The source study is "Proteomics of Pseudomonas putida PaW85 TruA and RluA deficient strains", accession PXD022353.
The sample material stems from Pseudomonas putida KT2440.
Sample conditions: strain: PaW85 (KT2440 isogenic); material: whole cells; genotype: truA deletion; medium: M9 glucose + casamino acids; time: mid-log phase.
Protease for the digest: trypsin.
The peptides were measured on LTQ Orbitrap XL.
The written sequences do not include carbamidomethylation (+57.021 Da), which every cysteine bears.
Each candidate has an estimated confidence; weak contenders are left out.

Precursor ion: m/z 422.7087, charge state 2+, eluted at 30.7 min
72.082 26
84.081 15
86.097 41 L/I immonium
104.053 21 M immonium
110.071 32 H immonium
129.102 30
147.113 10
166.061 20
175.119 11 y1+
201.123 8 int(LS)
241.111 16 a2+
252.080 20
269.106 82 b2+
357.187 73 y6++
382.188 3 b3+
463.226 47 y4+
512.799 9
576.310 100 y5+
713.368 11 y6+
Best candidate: MHLSNSR (0.98)
Elemental formula: C33H57N13O11S | Share of listed intensity explained: 77% | Bonds covered: 4 of 6 | Source protein: Transcriptional regulator, GntR family (PP_3603, Q88GW4) | Protein positions: 233-239 | Protein's organism: Pseudomonas putida | Residues the ladder does not order: S4-S6